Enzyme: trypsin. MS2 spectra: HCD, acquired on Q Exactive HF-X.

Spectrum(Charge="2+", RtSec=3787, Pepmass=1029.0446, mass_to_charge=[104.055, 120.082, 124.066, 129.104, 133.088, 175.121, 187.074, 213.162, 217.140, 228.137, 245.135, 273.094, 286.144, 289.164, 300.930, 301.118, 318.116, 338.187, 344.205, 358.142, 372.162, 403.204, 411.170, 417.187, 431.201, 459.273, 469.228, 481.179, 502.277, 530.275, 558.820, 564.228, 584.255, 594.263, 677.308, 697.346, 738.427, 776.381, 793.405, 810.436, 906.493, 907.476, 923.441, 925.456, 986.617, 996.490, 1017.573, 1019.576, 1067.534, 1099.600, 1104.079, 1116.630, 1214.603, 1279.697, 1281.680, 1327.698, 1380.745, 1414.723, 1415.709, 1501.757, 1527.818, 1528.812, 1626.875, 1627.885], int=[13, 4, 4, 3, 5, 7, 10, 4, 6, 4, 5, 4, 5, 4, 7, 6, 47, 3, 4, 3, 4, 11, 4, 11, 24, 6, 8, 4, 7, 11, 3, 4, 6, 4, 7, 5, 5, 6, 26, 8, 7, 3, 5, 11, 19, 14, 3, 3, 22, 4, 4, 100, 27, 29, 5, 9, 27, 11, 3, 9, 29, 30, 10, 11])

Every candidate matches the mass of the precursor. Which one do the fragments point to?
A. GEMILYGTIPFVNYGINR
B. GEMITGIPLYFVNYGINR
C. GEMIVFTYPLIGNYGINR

Candidate C. Ion matches (b and y): 7 for A, 7 for B and 15 for C.

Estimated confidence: 99%
Fragment assignments:
104.06: imm M
120.08: imm F
175.12: y1
187.07: b2
213.16: IV internal
217.14: MI-CO internal
228.14: IN internal
245.14: MI internal
289.16: y2
318.12: b3
344.21: MIV internal
403.20: a4
431.20: b4
459.27: y4
502.28: a5
530.28: b5
558.82: y10²⁺
776.38: y7-NH3
793.41: y7
906.49: y8
923.44: b8-H2O
1019.58: y9
1099.60: y10-NH3
1116.63: y10
1279.70: y11
1380.75: y12
1527.82: y13
1528.81: y13 M+1
1626.88: y14
1627.89: y14 M+1